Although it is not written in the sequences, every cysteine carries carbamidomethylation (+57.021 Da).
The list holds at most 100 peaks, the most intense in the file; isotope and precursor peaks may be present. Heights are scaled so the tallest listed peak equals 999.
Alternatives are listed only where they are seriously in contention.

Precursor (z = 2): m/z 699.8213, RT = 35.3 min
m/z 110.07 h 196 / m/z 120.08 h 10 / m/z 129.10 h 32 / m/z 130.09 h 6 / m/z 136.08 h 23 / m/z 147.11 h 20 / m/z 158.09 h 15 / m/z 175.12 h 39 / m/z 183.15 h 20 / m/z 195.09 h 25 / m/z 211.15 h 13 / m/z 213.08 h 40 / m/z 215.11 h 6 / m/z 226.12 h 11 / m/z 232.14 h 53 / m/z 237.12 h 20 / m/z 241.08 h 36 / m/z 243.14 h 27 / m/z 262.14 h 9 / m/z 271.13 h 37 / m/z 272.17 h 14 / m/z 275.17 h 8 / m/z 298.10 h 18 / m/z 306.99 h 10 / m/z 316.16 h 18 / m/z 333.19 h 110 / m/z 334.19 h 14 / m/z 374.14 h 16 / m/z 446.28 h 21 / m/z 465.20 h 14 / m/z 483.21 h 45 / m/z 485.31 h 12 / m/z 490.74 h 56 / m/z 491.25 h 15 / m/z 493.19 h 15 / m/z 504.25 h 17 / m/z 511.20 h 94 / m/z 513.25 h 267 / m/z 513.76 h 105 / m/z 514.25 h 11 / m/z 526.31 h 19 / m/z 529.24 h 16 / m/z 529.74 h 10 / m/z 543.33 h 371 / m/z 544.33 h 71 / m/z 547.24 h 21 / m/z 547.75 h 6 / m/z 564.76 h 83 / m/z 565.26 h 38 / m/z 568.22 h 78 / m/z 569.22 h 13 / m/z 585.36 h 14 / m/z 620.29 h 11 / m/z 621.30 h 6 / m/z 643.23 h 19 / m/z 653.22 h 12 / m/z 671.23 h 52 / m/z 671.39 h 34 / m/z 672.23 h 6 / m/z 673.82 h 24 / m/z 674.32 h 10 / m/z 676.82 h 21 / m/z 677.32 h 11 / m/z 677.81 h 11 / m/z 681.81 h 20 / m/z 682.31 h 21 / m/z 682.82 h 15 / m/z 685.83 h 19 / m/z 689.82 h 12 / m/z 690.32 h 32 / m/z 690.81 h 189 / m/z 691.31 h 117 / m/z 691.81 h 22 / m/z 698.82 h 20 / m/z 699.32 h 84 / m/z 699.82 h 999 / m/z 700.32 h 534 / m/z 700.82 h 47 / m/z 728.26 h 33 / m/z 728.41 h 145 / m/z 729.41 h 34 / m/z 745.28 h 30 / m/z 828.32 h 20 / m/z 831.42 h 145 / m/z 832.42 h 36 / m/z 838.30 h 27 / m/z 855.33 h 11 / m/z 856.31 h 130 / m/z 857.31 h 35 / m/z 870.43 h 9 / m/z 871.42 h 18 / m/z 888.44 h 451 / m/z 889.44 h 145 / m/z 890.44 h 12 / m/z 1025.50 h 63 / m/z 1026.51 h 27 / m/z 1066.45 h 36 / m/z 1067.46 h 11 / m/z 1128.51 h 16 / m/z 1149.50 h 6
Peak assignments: {"175.12": "y1 +R", "232.14": "y2 +G", "333.19": "y3 +T", "446.28": "y4 +I", "543.33": "y5 +P", "671.39": "y6 +Q", "728.41": "y7 +G", "888.44": "y8 +C", "1025.50": "y9 +H", "513.25": "y9 2+", "728.26": "b6", "158.09": "y1-NH3", "215.11": "y2-NH3", "316.16": "y3-NH3", "526.31": "y5-NH3", "870.43": "y8-H2O", "871.42": "y8-NH3", "504.25": "y9-H2O 2+", "1149.50": "b10-H2O", "129.10": "a1", "690.81": "precursor-H2O 2+", "699.82": "precursor 2+", "183.15": "int. PI-CO", "195.09": "int. GH", "211.15": "int. PI", "226.12": "int. QP", "298.10": "int. HC", "110.07": "imm(H)", "334.19": "y3 iso1", "513.76": "y9 2+ iso1", "514.25": "y9 2+ iso2", "544.33": "y5 iso1", "691.31": "precursor-H2O 2+ iso1", "691.81": "precursor-H2O 2+ iso2", "700.32": "precursor 2+ iso1", "700.82": "precursor 2+ iso2", "729.41": "y7 iso1", "889.44": "y8 iso1"}
Best candidate: (+43.01)-LCGHCGQPITGR, probability 70%

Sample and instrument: The sample was prepared from Homo sapiens. The experiment used HCD for fragmentation.